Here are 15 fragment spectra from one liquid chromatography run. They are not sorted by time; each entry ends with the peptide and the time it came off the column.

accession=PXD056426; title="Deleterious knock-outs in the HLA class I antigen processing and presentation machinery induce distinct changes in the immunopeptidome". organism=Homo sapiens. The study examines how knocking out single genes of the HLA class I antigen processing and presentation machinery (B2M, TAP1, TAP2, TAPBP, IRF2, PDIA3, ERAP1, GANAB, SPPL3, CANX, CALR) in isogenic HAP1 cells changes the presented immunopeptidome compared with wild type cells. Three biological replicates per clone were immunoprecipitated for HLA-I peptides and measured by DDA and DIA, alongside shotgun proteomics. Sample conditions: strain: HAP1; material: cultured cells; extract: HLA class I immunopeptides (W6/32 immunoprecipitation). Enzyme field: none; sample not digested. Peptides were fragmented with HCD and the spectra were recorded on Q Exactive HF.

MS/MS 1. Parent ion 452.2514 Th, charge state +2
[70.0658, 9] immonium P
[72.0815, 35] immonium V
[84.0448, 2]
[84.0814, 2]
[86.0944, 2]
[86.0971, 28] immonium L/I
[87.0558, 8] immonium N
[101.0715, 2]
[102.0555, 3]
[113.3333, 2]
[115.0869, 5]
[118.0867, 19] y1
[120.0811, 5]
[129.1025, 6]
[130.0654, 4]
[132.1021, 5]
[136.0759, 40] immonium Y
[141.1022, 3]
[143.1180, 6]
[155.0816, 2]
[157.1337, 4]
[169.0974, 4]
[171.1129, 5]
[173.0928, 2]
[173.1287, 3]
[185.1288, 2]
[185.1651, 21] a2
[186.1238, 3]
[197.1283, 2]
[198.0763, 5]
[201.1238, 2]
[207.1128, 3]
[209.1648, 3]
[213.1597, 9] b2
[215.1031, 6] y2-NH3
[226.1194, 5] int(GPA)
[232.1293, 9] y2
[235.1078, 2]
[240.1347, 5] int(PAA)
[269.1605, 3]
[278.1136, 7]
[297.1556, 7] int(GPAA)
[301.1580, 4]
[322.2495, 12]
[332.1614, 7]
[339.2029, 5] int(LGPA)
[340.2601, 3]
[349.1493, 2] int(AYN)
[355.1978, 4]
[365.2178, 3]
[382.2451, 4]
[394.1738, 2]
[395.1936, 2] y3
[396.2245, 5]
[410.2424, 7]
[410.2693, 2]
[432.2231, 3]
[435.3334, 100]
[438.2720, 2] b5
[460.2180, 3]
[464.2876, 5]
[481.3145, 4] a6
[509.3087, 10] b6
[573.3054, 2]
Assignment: VLGPAAYNV (secure)
Recorded at 82.2 min

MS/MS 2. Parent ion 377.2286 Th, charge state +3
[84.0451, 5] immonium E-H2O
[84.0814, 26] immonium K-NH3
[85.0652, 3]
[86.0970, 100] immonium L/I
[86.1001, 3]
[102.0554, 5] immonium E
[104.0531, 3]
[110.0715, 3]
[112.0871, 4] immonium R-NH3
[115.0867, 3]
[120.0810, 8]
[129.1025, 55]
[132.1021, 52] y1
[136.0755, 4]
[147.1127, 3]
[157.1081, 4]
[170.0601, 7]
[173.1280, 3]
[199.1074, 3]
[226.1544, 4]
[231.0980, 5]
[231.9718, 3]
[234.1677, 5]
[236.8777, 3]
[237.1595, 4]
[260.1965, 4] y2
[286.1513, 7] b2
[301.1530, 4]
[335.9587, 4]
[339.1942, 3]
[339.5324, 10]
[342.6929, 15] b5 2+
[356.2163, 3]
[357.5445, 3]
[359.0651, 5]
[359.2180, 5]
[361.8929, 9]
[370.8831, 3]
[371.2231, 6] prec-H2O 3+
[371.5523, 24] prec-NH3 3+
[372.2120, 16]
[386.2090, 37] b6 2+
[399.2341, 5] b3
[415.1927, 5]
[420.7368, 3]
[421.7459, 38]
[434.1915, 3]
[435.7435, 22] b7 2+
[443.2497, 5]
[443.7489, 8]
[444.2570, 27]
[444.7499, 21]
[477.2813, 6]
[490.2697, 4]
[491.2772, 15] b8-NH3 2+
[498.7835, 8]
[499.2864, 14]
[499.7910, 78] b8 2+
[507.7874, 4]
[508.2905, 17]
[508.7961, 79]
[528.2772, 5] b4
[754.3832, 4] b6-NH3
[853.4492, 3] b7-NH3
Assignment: RELERSVKL (secure)
Recorded at 39.5 min

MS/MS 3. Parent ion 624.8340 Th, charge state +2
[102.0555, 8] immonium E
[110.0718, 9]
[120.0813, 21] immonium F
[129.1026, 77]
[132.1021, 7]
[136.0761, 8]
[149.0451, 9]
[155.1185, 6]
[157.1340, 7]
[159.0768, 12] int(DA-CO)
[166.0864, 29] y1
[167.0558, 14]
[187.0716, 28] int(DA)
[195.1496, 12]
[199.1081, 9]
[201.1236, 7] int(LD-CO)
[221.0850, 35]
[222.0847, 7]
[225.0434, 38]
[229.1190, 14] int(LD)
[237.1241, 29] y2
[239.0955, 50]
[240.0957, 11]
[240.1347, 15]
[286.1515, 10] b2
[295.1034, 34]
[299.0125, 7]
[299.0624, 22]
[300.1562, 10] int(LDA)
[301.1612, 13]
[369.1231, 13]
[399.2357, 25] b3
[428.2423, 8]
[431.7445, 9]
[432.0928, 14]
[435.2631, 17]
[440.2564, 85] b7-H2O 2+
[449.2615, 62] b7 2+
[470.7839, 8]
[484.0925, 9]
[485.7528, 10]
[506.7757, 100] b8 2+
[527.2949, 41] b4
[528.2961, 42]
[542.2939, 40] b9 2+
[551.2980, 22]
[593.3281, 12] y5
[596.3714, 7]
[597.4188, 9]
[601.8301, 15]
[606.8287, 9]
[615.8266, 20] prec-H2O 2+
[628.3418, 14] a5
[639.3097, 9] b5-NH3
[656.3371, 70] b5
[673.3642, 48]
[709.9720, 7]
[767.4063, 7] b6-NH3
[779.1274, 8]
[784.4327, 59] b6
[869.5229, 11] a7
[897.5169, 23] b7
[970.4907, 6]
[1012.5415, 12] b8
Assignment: REIQEKLDAF (secure)
Recorded at 61.4 min

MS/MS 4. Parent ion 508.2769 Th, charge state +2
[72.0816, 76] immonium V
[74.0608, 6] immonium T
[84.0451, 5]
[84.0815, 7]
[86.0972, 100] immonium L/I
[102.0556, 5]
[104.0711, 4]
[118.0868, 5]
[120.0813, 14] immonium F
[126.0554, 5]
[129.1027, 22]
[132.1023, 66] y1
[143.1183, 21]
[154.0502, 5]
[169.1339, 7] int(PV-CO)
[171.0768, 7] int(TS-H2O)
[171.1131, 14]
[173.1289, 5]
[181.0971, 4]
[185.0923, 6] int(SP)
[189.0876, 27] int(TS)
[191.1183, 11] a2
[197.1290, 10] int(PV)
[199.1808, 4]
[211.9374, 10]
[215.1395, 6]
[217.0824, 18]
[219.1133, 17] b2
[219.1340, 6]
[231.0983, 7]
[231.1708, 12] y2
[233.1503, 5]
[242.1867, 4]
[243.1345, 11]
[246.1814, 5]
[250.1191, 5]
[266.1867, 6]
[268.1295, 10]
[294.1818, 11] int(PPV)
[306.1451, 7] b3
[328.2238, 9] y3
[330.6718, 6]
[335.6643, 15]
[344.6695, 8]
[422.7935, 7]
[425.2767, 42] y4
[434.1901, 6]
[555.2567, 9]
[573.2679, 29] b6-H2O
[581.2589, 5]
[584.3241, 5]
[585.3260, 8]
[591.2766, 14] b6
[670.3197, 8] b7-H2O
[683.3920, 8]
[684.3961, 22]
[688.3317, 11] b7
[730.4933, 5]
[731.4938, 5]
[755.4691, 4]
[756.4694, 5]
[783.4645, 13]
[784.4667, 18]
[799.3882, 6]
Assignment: FASPTSPPVL (secure)
Recorded at 97.6 min

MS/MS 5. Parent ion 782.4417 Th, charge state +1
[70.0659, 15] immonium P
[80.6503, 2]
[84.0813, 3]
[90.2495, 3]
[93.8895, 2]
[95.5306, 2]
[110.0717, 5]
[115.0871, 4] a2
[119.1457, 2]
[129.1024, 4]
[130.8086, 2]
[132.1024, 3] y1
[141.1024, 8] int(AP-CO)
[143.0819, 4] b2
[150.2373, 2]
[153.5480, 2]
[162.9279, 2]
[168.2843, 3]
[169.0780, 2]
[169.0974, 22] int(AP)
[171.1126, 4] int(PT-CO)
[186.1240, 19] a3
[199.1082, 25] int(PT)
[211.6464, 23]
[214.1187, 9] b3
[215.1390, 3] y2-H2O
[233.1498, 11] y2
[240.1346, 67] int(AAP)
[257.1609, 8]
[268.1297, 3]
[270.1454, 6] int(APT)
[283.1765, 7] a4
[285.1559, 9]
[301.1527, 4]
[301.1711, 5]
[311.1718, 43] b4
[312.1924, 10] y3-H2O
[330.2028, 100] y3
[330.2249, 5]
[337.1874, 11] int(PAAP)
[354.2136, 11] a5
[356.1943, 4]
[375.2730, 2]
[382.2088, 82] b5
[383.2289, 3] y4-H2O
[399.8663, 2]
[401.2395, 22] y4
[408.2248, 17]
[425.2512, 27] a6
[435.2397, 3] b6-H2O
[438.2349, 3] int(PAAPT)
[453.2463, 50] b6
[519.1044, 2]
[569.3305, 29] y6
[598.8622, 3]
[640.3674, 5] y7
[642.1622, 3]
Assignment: AAAPAAPTL (secure)
Recorded at 70.5 min

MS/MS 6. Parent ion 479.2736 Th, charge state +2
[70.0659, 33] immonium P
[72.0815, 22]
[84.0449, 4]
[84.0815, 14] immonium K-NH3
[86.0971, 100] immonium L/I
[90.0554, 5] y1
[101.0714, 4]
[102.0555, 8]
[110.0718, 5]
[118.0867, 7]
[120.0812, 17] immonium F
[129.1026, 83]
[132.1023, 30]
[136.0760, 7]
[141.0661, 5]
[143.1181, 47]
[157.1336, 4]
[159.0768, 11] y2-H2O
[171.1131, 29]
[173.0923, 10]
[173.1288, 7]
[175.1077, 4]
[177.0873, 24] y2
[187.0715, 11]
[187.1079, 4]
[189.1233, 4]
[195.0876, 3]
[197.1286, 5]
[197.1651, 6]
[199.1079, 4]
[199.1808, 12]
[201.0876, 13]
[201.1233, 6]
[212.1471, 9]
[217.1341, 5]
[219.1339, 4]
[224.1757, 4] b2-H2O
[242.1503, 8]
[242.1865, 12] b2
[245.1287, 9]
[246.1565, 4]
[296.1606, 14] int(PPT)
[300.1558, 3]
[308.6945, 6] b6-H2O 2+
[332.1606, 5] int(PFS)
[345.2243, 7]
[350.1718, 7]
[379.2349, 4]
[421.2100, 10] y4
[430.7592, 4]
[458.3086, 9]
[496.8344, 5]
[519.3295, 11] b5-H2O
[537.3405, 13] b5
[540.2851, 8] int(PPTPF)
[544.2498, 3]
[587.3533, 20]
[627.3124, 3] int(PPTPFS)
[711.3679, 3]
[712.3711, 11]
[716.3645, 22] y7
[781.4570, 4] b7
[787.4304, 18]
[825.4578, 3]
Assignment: KIPPTPFSA (secure)
Recorded at 76.8 min

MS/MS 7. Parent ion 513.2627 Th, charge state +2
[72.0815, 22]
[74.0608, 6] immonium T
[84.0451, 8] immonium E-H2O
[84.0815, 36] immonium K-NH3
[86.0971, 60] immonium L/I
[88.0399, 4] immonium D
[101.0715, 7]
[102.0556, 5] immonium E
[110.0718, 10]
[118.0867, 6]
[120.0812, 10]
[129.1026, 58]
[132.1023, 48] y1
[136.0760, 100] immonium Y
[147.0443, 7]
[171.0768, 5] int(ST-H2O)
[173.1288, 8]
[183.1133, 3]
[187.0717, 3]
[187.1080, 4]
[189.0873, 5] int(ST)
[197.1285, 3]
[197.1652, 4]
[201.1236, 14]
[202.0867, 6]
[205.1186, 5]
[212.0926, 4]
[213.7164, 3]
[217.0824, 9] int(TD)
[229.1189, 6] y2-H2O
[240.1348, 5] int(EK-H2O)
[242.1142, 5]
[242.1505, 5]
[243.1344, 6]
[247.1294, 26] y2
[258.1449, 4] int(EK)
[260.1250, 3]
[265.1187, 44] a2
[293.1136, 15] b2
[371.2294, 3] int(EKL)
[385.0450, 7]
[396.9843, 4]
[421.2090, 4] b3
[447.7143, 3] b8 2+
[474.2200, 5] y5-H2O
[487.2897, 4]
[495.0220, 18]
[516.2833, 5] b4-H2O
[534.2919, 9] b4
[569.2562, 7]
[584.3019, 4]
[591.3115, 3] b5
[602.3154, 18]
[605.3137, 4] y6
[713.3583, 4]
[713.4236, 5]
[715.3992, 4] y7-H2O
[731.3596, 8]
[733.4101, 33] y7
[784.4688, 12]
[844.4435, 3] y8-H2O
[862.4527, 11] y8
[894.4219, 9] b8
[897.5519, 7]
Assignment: YEKLGSTDL (secure)
Recorded at 58.7 min

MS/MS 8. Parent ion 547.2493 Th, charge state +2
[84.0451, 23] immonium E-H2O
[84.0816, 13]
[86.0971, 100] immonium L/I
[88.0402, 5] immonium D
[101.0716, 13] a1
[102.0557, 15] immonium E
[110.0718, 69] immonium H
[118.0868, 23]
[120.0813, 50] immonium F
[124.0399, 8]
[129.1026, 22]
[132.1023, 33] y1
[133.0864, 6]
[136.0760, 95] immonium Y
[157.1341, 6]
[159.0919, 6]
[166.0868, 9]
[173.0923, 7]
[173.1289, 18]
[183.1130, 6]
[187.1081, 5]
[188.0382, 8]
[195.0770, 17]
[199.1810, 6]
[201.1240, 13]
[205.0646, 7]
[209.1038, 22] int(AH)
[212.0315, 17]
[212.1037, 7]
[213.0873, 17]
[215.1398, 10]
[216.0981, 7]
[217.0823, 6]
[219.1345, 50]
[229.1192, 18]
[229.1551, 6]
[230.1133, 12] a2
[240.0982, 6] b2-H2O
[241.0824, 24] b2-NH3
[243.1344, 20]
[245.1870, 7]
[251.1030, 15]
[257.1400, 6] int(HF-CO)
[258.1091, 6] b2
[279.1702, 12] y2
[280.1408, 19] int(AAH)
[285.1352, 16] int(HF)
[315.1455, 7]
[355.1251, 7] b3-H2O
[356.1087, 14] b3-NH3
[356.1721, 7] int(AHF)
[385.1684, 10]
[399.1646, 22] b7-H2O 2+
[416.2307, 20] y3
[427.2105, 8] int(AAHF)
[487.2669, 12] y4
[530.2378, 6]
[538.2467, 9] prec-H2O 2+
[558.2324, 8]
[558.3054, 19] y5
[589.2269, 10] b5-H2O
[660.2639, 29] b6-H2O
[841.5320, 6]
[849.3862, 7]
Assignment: QEDYAAHFL (probable)
Recorded at 81.5 min

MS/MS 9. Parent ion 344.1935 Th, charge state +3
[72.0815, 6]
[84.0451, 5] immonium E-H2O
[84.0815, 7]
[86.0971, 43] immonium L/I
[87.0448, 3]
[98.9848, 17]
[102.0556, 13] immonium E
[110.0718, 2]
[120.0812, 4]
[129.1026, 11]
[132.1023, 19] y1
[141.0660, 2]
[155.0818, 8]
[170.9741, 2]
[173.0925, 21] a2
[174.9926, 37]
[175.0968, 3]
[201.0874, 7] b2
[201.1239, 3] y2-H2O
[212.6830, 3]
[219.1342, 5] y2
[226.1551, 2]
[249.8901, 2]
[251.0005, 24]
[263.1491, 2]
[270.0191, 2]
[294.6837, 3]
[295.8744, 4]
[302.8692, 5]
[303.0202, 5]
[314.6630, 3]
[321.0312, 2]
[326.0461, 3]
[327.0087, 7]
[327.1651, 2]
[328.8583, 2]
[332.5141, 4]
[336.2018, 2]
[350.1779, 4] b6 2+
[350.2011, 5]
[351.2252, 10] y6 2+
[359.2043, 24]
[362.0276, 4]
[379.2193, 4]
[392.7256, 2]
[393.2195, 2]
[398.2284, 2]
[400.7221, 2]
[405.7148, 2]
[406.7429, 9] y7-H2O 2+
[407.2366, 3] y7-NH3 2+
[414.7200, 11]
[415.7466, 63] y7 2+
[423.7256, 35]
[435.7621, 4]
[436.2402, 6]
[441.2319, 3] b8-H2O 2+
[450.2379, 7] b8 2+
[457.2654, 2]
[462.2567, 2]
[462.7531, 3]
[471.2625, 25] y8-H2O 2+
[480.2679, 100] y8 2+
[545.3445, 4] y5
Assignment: AEERGRLSL (secure)
Recorded at 43.1 min

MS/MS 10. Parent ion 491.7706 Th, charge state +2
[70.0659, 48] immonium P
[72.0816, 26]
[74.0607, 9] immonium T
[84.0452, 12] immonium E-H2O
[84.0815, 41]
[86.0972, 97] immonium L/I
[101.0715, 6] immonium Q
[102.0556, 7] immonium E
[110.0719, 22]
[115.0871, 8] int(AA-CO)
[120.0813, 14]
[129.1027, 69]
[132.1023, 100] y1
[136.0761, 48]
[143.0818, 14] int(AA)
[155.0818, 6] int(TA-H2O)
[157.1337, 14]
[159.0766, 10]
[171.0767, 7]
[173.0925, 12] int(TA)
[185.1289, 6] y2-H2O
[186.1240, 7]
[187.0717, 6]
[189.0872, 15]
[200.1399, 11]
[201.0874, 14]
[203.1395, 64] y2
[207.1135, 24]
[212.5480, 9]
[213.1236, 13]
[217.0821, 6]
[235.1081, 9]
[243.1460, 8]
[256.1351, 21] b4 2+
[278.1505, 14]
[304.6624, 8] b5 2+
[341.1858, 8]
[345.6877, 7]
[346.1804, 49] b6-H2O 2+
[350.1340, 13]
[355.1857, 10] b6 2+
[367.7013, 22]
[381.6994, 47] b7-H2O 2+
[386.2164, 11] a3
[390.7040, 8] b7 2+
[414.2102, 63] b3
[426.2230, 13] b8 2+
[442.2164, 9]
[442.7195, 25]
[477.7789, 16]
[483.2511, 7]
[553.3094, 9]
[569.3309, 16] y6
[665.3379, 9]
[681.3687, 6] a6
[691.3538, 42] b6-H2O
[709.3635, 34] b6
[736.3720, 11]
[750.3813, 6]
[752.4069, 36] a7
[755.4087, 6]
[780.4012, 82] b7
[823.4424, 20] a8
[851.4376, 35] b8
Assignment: REQPPTAAL (secure)
Recorded at 51.3 min

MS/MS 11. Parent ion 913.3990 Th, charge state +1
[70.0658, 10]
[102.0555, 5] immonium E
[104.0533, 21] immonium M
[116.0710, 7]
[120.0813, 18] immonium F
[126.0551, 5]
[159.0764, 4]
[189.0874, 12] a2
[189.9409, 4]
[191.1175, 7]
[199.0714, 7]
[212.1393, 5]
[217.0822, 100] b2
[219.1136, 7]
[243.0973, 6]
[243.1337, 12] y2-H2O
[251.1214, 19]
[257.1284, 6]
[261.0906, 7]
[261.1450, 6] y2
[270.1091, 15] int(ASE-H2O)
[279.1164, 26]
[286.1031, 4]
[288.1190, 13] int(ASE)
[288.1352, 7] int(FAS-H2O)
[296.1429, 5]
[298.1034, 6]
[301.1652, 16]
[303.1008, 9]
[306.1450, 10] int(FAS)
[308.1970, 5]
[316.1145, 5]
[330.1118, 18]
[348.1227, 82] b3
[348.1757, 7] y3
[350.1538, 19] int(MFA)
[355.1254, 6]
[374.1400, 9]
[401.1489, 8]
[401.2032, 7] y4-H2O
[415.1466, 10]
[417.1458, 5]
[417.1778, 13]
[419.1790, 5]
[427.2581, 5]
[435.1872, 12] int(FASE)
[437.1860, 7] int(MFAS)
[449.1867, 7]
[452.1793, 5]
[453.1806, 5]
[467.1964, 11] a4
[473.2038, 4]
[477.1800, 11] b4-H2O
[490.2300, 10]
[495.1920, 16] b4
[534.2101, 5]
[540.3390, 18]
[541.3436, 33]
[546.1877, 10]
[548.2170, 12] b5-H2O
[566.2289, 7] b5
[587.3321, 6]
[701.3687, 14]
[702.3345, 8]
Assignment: SEMFASEL (probable)
Recorded at 91.9 min

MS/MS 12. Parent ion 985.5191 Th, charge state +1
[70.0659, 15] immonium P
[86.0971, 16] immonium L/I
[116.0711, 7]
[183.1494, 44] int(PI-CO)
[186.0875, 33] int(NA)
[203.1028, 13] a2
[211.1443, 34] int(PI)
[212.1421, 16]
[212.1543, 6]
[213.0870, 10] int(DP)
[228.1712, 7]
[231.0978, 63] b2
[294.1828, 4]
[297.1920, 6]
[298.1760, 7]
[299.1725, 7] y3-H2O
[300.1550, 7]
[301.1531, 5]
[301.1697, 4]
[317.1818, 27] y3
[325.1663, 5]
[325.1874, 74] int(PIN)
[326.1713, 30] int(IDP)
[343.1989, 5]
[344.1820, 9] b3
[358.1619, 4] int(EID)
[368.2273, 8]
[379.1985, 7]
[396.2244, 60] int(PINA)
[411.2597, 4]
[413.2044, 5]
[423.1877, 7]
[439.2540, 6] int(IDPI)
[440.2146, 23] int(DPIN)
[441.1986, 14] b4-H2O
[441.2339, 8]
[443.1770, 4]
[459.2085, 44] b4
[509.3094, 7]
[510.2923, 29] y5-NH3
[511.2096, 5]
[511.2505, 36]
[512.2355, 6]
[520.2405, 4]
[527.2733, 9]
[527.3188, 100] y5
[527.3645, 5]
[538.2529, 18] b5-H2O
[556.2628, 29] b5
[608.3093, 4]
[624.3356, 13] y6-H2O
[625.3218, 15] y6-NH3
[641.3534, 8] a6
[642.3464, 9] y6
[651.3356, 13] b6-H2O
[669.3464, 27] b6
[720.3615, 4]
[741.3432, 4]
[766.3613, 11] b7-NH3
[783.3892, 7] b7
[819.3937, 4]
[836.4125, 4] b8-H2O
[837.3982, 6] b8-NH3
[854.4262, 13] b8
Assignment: TEIDPINAL (secure)
Recorded at 103.5 min

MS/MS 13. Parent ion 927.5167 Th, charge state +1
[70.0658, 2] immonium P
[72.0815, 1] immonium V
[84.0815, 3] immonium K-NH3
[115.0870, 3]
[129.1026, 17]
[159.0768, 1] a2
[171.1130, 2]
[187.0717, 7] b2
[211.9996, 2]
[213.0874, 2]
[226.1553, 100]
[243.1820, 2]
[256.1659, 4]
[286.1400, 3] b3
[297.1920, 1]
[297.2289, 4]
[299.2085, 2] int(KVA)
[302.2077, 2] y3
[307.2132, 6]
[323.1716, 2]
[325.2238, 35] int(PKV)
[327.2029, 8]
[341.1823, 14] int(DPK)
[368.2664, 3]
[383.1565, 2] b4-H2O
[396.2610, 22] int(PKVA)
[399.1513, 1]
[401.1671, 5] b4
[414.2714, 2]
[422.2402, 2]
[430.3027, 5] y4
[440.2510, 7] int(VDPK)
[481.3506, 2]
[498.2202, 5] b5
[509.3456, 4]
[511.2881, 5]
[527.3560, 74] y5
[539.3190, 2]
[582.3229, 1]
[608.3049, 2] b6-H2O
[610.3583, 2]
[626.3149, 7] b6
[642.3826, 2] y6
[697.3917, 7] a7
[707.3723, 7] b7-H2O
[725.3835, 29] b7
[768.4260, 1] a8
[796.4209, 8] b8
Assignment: GEVDPKVAL (secure)
Recorded at 67.3 min

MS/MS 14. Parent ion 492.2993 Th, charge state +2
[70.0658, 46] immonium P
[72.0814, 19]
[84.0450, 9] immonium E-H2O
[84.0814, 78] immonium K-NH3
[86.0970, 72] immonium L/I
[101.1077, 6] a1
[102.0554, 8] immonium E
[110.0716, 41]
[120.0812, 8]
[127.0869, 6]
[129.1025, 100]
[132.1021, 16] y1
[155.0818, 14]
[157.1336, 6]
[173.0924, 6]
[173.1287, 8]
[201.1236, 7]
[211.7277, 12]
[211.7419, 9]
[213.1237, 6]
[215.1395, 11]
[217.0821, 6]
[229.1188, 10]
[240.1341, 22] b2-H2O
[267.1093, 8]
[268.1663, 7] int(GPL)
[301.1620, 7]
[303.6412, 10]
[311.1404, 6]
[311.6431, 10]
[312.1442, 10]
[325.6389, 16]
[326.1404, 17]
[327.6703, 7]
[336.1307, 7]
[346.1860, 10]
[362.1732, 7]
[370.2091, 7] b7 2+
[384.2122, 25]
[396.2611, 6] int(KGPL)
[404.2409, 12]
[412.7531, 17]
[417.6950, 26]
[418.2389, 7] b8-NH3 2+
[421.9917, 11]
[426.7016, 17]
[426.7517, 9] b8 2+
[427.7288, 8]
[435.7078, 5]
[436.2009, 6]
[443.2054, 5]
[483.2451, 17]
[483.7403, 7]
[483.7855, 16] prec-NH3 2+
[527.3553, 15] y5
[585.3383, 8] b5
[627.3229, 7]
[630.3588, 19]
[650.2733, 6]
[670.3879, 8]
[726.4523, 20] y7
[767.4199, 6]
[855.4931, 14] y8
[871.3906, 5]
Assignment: KEAQKGPLL (secure)
Recorded at 39.8 min

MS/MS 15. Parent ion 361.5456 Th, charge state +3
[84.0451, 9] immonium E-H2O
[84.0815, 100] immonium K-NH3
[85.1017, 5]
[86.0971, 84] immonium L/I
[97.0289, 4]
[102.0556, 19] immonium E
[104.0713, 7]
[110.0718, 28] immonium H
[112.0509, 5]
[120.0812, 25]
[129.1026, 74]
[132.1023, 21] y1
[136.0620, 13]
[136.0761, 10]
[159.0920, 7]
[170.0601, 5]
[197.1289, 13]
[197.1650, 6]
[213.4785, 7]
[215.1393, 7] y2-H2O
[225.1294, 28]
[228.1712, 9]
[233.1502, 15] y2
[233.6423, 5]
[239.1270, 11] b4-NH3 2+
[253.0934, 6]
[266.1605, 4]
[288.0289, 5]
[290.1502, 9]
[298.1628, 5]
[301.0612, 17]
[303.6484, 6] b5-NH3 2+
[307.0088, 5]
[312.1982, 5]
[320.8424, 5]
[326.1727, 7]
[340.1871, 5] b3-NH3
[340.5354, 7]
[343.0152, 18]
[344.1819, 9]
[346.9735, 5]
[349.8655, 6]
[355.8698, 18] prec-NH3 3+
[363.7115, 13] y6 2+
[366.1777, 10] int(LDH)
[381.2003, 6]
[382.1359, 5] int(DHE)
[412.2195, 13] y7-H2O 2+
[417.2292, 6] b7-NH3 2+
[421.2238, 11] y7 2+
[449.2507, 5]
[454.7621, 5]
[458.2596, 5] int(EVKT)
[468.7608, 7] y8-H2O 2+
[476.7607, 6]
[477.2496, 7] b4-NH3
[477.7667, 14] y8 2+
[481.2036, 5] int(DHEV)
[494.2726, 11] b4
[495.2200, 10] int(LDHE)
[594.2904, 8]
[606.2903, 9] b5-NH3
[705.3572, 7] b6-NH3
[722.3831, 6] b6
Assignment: KLDHEVKTL (secure)
Recorded at 34.3 min